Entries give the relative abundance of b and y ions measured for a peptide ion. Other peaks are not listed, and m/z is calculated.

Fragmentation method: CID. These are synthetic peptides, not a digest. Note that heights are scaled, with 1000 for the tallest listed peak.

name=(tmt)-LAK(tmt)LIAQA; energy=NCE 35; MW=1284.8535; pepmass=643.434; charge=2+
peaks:
• 343.254, 80 <b1>
• 414.291, 40 <b2>
• 442.820, 510 <b4^2>
• 499.362, 1000 <b5^2>
• 534.881, 620 <b6^2>
• 598.910, 820 <b7^2>
• 771.549, 40 <b3>
• 872.577, 60 <y6>
• 884.633, 50 <b4>
• 943.614, 150 <y7>
• 997.717, 80 <b5>
• 1068.755, 100 <b6>

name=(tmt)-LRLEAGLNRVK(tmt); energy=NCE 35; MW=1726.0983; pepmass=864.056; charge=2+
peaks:
• 343.254, 73 <b1>
• 376.276, 232 <y1>
• 458.301, 37 <y6^2>
• 475.344, 159 <y2>
• 493.819, 24 <y7^2>
• 499.355, 195 <b2>
• 548.837, 37 <b8^2>
• 612.439, 171 <b3>
• 614.882, 73 <y9^2>
• 626.888, 402 <b9^2>
• 631.445, 98 <y3>
• 676.422, 281 <b10^2>
• 692.933, 122 <y10^2>
• 741.482, 732 <b4>
• 745.488, 73 <y4>
• 812.519, 110 <b5>
• 858.572, 37 <y5>
• 869.541, 24 <b6>
• 915.594, 134 <y6>
• 982.625, 49 <b7>
• 986.631, 1000 <y7>
• 1096.668, 98 <b8>
• 1115.673, 159 <y8>
• 1228.757, 366 <y9>
• 1252.769, 61 <b9>
• 1351.837, 49 <b10>
• 1384.859, 24 <y10>

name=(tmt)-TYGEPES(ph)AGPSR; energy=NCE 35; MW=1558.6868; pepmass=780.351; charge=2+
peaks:
• 262.151, 10 <y2>
• 331.218, 90 <b1>
• 359.204, 90 <y3>
• 392.155, 10 <y7^2>
• 416.225, 140 <y4>
• 440.682, 10 <y8^2>
• 487.262, 540 <y5>
• 494.281, 130 <b2>
• 505.203, 20 <y9^2>
• 533.714, 80 <y10^2>
• 551.303, 70 <b3>
• 615.245, 30 <y11^2>
• 654.261, 120 <y6>
• 680.345, 1000 <b4>
• 783.303, 110 <y7>
• 880.356, 400 <y8>
• 906.441, 260 <b6>
• 1009.399, 10 <y9>
• 1066.420, 90 <y10>
• 1073.439, 20 <b7>
• 1144.476, 10 <b8>
• 1201.498, 80 <b9>
• 1229.483, 50 <y11>
• 1385.582, 20 <b11>

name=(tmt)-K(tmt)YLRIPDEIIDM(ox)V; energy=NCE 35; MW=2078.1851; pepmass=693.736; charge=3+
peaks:
• 265.122, 49 <y2>
• 375.749, 49 <b2^2>
• 380.149, 98 <y3>
• 493.233, 49 <y4>
• 510.342, 73 <b4^2>
• 566.884, 122 <b5^2>
• 587.428, 122 <b1>
• 606.317, 586 <y5>
• 608.816, 24 <y10^2>
• 665.358, 73 <y11^2>
• 672.924, 708 <b7^2>
• 735.359, 24 <y6>
• 737.445, 220 <b8^2>
• 793.987, 586 <b9^2>
• 850.386, 1000 <y7>
• 908.043, 854 <b11^2>
• 981.560, 195 <b12^2>

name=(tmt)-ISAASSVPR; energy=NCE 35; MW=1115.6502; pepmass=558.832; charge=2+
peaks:
• 175.119, 90 <y1>
• 229.640, 30 <y4^2>
• 272.172, 190 <y2>
• 273.156, 20 <y5^2>
• 343.254, 380 <b1>
• 344.193, 50 <y7^2>
• 371.240, 50 <y3>
• 430.286, 170 <b2>
• 458.272, 110 <y4>
• 501.323, 190 <b3>
• 545.304, 110 <y5>
• 572.361, 150 <b4>
• 616.341, 170 <y6>
• 659.393, 130 <b5>
• 687.378, 200 <y7>
• 746.425, 380 <b6>
• 774.410, 1000 <y8>
• 845.493, 460 <b7>
• 942.546, 70 <b8>

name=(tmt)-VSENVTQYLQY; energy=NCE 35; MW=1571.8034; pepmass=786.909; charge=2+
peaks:
• 310.140, 235 <y2>
• 329.239, 29 <b1>
• 423.224, 118 <y3>
• 545.313, 59 <b3>
• 586.287, 265 <y4>
• 659.356, 29 <b4>
• 714.346, 118 <y5>
• 758.425, 617 <b5>
• 815.393, 235 <y6>
• 859.472, 206 <b6>
• 987.531, 1000 <b7>
• 1150.594, 559 <b8>
• 1244.579, 59 <y10>
• 1263.678, 912 <b9>

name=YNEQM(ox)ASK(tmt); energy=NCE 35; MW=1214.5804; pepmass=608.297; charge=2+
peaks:
• 278.114, 154 <b2>
• 341.194, 58 <y4^2>
• 376.276, 558 <y1>
• 405.223, 192 <y5^2>
• 407.156, 154 <b3>
• 463.308, 673 <y2>
• 469.744, 365 <y6^2>
• 526.766, 212 <y7^2>
• 534.345, 1000 <y3>
• 535.215, 365 <b4>
• 681.380, 539 <y4>
• 682.250, 404 <b5>
• 753.287, 269 <b6>
• 809.439, 173 <y5>
• 840.319, 173 <b7>
• 938.481, 77 <y6>

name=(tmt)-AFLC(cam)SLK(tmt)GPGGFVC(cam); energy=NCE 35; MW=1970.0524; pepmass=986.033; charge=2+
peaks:
• 301.207, 40 <b1>
• 425.185, 20 <y3>
• 448.276, 80 <b2>
• 482.207, 10 <y4>
• 525.784, 30 <y8^2>
• 539.228, 20 <y5>
• 561.360, 70 <b3>
• 582.326, 20 <y9^2>
• 625.842, 50 <y10^2>
• 636.281, 70 <y6>
• 639.886, 100 <b7^2>
• 668.397, 110 <b8^2>
• 693.302, 110 <y7>
• 705.857, 50 <y11^2>
• 716.923, 60 <b9^2>
• 721.390, 90 <b4>
• 745.434, 180 <b10^2>
• 762.399, 170 <y12^2>
• 773.944, 240 <b11^2>
• 808.422, 200 <b5>
• 835.933, 80 <y13^2>
• 847.479, 840 <b12^2>
• 897.013, 1000 <b13^2>
• 921.507, 280 <b6>
• 1050.560, 130 <y8>
• 1163.644, 100 <y9>
• 1250.677, 130 <y10>
• 1278.764, 220 <b7>
• 1335.786, 120 <b8>
• 1410.707, 80 <y11>
• 1432.839, 30 <b9>
• 1489.860, 20 <b10>
• 1523.791, 50 <y12>
• 1546.882, 20 <b11>
• 1670.860, 30 <y13>
• 1693.950, 10 <b12>

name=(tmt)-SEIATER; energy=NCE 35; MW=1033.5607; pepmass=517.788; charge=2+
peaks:
• 175.119, 460 <y1>
• 304.162, 60 <y2>
• 317.202, 100 <b1>
• 405.209, 40 <y3>
• 446.245, 490 <b2>
• 476.246, 130 <y4>
• 559.329, 320 <b3>
• 589.330, 360 <y5>
• 630.366, 570 <b4>
• 718.373, 100 <y6>
• 731.414, 340 <b5>
• 860.456, 1000 <b6>

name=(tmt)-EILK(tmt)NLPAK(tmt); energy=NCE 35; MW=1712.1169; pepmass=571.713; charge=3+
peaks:
• 272.686, 10 <y3^2>
• 359.213, 100 <b1>
• 376.276, 140 <y1>
• 386.250, 10 <y5^2>
• 447.313, 30 <y2>
• 472.297, 350 <b2>
• 528.845, 930 <b5^2>
• 544.366, 1000 <y3>
• 564.879, 70 <y6^2>
• 585.381, 820 <b3>
• 621.421, 130 <y7^2>
• 633.913, 20 <b7^2>
• 657.450, 100 <y4>
• 669.431, 90 <b8^2>
• 677.963, 120 <y8^2>
• 771.493, 120 <y5>
• 942.639, 10 <b4>
• 1056.682, 10 <b5>
• 1169.766, 40 <b6>

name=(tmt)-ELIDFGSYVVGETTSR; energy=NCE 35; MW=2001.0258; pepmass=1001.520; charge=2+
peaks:
• 359.213, 190 <b1>
• 464.246, 100 <y4>
• 472.297, 250 <b2>
• 585.381, 200 <b3>
• 593.289, 20 <y5>
• 650.310, 120 <y6>
• 700.408, 1000 <b4>
• 749.379, 120 <y7>
• 765.875, 20 <y14^2>
• 822.417, 10 <y15^2>
• 847.476, 150 <b5>
• 848.447, 150 <y8>
• 904.498, 100 <b6>
• 991.530, 30 <b7>
• 1011.511, 60 <y9>
• 1098.543, 90 <y10>
• 1154.593, 120 <b8>
• 1155.564, 340 <y11>
• 1253.661, 180 <b9>
• 1302.632, 940 <y12>
• 1352.730, 160 <b10>
• 1409.751, 40 <b11>
• 1417.659, 390 <y13>
• 1530.743, 160 <y14>
• 1538.794, 80 <b12>
• 1639.842, 10 <b13>
• 1643.828, 140 <y15>
• 1827.921, 20 <b15>

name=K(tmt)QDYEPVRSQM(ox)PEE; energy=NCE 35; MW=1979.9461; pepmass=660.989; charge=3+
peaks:
• 374.156, 220 <y3>
• 382.711, 10 <b4^2>
• 447.232, 80 <b5^2>
• 486.324, 20 <b2>
• 521.191, 30 <y4>
• 544.756, 190 <y9^2>
• 601.351, 40 <b3>
• 609.277, 20 <y10^2>
• 623.343, 70 <b8^2>
• 649.250, 20 <y5>
• 730.888, 100 <b10^2>
• 736.282, 20 <y6>
• 764.414, 20 <b4>
• 804.406, 1000 <b11^2>
• 892.383, 30 <y7>
• 893.457, 100 <b5>
• 917.454, 60 <b13^2>
• 1088.504, 50 <y9>
• 1089.578, 30 <b7>

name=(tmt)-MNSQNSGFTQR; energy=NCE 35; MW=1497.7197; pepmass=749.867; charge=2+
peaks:
• 303.178, 83 <y2>
• 361.211, 417 <b1>
• 404.225, 167 <y3>
• 475.254, 583 <b2>
• 562.286, 250 <b3>
• 608.315, 417 <y5>
• 690.344, 583 <b4>
• 695.347, 417 <y6>
• 804.387, 583 <b5>
• 809.390, 333 <y7>
• 891.419, 500 <b6>
• 937.449, 250 <y8>
• 948.441, 583 <b7>
• 1024.481, 583 <y9>
• 1095.509, 667 <b8>
• 1138.524, 1000 <y10>
• 1196.557, 417 <b9>
• 1324.615, 583 <b10>

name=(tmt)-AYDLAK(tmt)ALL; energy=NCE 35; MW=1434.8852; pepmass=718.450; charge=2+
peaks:
• 301.207, 80 <b1>
• 464.271, 80 <b2>
• 560.842, 110 <b6^2>
• 568.350, 20 <y8^2>
• 579.298, 1000 <b3>
• 596.361, 310 <b7^2>
• 652.903, 490 <b8^2>
• 673.481, 70 <y4>
• 692.382, 60 <b4>
• 744.518, 70 <y5>
• 763.419, 30 <b5>
• 857.602, 910 <y6>
• 972.629, 120 <y7>
• 1135.692, 70 <y8>